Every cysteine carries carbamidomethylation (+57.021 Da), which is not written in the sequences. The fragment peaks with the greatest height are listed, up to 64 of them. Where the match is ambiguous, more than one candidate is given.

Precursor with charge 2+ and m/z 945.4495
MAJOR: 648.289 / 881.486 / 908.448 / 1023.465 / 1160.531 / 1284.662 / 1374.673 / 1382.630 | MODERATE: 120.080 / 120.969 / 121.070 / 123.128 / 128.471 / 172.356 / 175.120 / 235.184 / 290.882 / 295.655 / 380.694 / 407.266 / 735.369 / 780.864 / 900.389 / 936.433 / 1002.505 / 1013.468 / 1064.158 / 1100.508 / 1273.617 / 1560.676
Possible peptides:
- LSEGETLHDFISEEQR - firm, 99%
Formula: C80H124N22O31 | Error: +2.2 ppm | Intensity explained: 47% | Precursor neutral mass: 1888.884 Da
Assigned peaks: F immonium at 120.080, y1 at 175.120, y5 at 648.289, y13^2+ at 780.864, y7 at 908.448, precursor-H2O^2+ at 936.433, y8 at 1023.465, y9 at 1160.531, y10 at 1273.617, y11 at 1374.673

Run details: Species in the dataset: Spodoptera frugiperda and Trichoplusia ni. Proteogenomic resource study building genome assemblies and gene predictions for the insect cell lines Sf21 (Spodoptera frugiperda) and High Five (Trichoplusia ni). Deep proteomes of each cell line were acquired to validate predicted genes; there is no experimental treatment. Sample details: strain: High Five; material: cells; extract: tryptic peptides, high pH reversed-phase prefractionated; method: MaxQuant Andromeda peak list, HCD FTMS. Protease used: trypsin. Fragment peaks have been charge-reduced to 1+ wherever their charge could be determined.